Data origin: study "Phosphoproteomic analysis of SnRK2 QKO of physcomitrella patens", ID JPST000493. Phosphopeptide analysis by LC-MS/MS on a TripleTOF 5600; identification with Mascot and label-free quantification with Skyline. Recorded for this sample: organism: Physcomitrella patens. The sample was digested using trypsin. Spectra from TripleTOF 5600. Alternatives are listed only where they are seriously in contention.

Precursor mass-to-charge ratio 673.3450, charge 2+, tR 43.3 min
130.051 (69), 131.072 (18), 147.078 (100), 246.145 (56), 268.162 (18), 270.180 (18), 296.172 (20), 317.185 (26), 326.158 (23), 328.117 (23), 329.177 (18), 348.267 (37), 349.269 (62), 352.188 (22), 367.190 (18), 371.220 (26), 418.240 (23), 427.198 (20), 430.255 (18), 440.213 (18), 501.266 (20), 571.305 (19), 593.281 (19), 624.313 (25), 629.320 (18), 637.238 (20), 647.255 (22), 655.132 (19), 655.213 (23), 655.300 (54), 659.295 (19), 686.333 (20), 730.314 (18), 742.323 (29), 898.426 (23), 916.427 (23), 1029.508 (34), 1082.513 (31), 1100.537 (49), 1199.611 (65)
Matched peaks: 147.078: y1; 246.145: y2; 317.185: y3; 270.180: b3; 571.305: b6; 686.333: b7; 916.427: b9; 1029.508: b10; 1100.537: b11; 1199.611: b12; 130.051: y1-NH3; 898.426: b9-H2O
Peptide: GVITAEDTELAVQ
Estimated confidence: 99%
Mods: none
Elemental formula: C57H96N14O23
Monoisotopic mass: 1344.6773 Da
Error: -1.4 ppm
Intensity explained: 42%
Bonds covered: 7 of 12
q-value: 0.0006
Precursor neutral mass: 1344.675 Da
Termini: one end was not made by the enzyme